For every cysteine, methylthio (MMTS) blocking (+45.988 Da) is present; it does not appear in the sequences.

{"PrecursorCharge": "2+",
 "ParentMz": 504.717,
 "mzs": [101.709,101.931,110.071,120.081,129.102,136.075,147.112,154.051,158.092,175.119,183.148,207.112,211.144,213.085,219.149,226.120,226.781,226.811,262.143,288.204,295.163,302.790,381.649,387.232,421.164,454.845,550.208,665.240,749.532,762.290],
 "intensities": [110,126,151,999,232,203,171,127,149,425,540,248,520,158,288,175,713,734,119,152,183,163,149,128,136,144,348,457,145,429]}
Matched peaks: 175.12 -> y1; 421.16 -> y3; 550.21 -> y4; 665.24 -> y5; 762.29 -> y6; 381.65 -> y6^2; 158.09 -> y1-NH3; 219.15 -> a2; 120.08 -> Imm-F
Candidate: FVPDECPR, firm, 99%
Explained intensity: 39%
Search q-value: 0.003
Organism: Homo sapiens
Residues whose order the peaks leave open: F1-V2, C6-P7

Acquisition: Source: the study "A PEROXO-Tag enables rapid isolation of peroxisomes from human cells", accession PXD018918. Biological source: Homo sapiens. Recorded for this sample: strain: HEK293T; material: whole-cell lysate; extract: none (whole-cell digest); pool: Control-PEROXO and HA-PEROXO cells combined, high pH fractionated. Proteins were cut into peptides with trypsin. Recorded on Q Exactive HF-X.